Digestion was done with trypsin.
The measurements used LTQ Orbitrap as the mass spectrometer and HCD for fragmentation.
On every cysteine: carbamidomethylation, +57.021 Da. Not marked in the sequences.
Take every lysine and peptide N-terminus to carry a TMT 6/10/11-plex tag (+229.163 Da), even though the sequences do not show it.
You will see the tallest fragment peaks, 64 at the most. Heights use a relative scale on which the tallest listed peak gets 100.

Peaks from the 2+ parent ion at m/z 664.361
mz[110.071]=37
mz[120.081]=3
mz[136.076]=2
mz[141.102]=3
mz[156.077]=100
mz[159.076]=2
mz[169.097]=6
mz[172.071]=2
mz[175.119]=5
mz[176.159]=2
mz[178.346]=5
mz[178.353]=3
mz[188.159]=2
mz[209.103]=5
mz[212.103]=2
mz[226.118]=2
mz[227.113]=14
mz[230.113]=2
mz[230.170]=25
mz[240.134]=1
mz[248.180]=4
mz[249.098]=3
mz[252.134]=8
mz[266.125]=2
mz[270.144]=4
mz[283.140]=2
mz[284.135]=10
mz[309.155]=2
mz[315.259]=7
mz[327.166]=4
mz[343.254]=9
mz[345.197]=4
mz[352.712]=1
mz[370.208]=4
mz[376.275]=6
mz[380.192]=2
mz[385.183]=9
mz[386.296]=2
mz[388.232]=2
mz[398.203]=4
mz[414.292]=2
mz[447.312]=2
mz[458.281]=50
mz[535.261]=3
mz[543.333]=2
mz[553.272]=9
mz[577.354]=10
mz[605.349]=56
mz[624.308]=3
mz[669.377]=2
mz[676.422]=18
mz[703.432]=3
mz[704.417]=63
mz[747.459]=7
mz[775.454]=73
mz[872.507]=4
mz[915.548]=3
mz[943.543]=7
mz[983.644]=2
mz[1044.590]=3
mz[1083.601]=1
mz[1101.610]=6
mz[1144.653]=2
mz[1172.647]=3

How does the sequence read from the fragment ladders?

Charge 2+ and m/z 664.361 put the neutral mass of the precursor at 1326.707 Da.

y series, C-terminal end first, starting from the mass of water plus a proton (19.018):
y1 156.077: +137.059 = H
y2 227.113: +71.036 = A
y3 284.135: +57.022 = G
y4 385.183: +101.048 = T
y6 553.272: +168.089 = a gap that may be A + P (this step gives no order)
y7 624.308: +71.036 = A
From the last y ion to the whole peptide (MH+): 703.41 = an unresolved gap

b series, N-terminal end first, starting from the mass of a proton (1.007):
b1 343.254: +342.247 = L/I with the terminal +229.16
b2 458.281: +115.027 = D
b3 605.349: +147.068 = F
b4 704.417: +99.068 = V
b5 775.454: +71.037 = A
b6 872.507: +97.053 = P
b7 943.543: +71.036 = A
b8 1044.590: +101.047 = T
b9 1101.610: +57.020 = G
b10 1172.647: +71.037 = A
The whole peptide (MH+ - H2O) lies 137.06 above the last b ion, matching H

The match is the peptide LDFVAPATGAH. Its calculated mass is 1326.713 Da. The masses do not tell L from I, so that choice is not read from the ladders.

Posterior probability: 0.99
Ion assignments: 110.071 -> immonium H; 120.081 -> immonium F; 141.102 -> internal-AP-CO; 156.077 -> y_1; 159.076 -> internal-TG; 169.097 -> internal-AP; 209.103 -> y_2-H2O; 212.103 -> internal-ATG-H2O; 227.113 -> y_2; 230.113 -> internal-ATG; 230.170 -> cleaved tag; 240.134 -> internal-APA; 252.134 -> internal-PAT-H2O; 266.125 -> y_3-H2O; 270.144 -> internal-PAT; 284.135 -> y_3; 315.259 -> a_1; 327.166 -> internal-PATG; 343.254 -> b_1; 385.183 -> y_4; 398.203 -> internal-PATGA; 458.281 -> b_2; 535.261 -> y_6-H2O; 553.272 -> y_6; 577.354 -> a_3; 605.349 -> b_3; 624.308 -> y_7; 676.422 -> a_4; 704.417 -> b_4; 747.459 -> a_5; 775.454 -> b_5; 872.507 -> b_6; 915.548 -> a_7; 943.543 -> b_7; 1044.590 -> b_8; 1083.601 -> b_9-H2O; 1101.610 -> b_9; 1144.653 -> a_10; 1172.647 -> b_10